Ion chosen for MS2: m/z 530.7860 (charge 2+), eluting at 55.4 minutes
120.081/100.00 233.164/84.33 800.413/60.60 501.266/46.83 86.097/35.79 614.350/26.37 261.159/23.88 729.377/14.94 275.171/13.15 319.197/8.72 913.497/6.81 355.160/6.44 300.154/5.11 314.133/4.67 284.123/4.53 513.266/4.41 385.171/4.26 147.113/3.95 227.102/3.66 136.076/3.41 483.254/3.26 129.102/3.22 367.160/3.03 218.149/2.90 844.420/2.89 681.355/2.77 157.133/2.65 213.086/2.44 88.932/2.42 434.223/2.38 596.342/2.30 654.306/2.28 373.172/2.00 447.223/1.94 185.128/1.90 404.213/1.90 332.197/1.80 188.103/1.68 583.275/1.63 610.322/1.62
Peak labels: 147.113 -> y1 +K; 218.149 -> y2 +A; 275.171 -> y3 +G; 404.213 -> y4 +E; 501.266 -> y5 +P; 614.350 -> y6 +L; 729.377 -> y7 +D; 800.413 -> y8 +A; 913.497 -> y9 +L; 261.159 -> b2 +FL; 332.197 -> b3 +A; 447.223 -> b4 +D; 129.102 -> y1-H2O; 483.254 -> y5-H2O; 596.342 -> y6-H2O; 233.164 -> a2; 157.133 -> internal LA-CO; 185.128 -> internal LA; 227.102 -> internal PE; 284.123 -> internal PEG; 300.154 -> internal LAD; 355.160 -> internal PEGA; 86.097 -> imm(L/I); 120.081 -> imm(F)
Call: FLADLPEGAK
P(correct): 0.99
Modifications: none
Monoisotopic mass: 1059.5601 Da
Error: -2.5 ppm
Explained intensity: 90%
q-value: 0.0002
Observed mass: 1059.557 Da

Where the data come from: Taxon: Segatella baroniae B14. Experimental condition: strain: B14; material: cells; medium: M2-B. enzyme=trypsin. The instrument in this experiment was Q Exactive HF; ions were fragmented by HCD.